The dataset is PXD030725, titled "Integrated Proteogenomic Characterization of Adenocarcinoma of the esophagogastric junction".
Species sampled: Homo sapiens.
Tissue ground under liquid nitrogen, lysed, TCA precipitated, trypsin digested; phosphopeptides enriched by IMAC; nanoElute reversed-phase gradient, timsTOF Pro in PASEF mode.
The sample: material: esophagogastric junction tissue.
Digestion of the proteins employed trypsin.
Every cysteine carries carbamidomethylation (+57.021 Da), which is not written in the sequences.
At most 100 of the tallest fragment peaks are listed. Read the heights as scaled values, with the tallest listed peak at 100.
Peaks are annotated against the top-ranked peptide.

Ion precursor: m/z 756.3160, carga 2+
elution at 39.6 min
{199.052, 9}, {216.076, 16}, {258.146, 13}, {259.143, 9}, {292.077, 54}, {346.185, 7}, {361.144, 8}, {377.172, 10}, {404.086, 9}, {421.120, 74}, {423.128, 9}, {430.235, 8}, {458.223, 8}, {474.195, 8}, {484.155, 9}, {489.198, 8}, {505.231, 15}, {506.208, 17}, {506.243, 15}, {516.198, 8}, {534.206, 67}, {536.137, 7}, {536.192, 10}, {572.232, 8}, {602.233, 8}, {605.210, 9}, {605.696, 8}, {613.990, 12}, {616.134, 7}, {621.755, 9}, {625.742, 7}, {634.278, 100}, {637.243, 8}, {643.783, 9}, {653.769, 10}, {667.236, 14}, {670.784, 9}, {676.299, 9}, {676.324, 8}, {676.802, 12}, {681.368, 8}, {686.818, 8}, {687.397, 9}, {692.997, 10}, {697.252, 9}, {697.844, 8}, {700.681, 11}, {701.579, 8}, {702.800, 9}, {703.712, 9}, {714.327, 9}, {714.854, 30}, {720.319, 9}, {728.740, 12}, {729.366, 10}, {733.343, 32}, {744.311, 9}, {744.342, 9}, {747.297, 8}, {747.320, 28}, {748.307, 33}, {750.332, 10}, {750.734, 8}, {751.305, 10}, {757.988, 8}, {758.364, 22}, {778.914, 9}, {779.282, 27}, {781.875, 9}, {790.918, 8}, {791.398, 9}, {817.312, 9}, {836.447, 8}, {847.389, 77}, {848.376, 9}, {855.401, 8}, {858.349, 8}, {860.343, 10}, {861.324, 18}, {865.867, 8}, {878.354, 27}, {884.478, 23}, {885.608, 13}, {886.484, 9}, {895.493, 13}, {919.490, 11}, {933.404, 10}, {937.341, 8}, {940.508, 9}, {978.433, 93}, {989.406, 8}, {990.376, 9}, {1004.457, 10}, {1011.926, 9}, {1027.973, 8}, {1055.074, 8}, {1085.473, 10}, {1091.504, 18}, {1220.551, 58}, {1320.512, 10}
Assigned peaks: 377.172 (y3 +DSR), 505.231 (y5 +AG), 634.278 (y6 +E), 733.343 (y7 +V), 847.389 (y8 +N), 978.433 (y9 +M), 1091.504 (y10 +I), 1220.551 (y11 +E), 676.299 (y12++ +M), 292.077 (b2 +CM), 421.120 (b3 +E), 534.206 (b4 +I), 779.282 (b6 +MN), 878.354 (b7 +V), 516.198 (b4-H2O), 860.343 (b7-H2O), 861.324 (b7-NH3), 990.376 (b8-NH3), 506.208 (a4), 747.320 (p-H2O++), 676.802 (y12++ 13C)
Suggested sequence: CMEIMNVEAGDSR (secure, 99%)
Modifications: only the fixed ones; Molecular formula: C58H98N18O23S3; Monoisotopic mass: 1510.6214 Da; Mass error: -2.6 ppm; Intensity explained: 49%; Bond coverage: 9 of 12; Precursor neutral mass: 1510.617 Da; Order taken from the database: A9-G10, D11-R13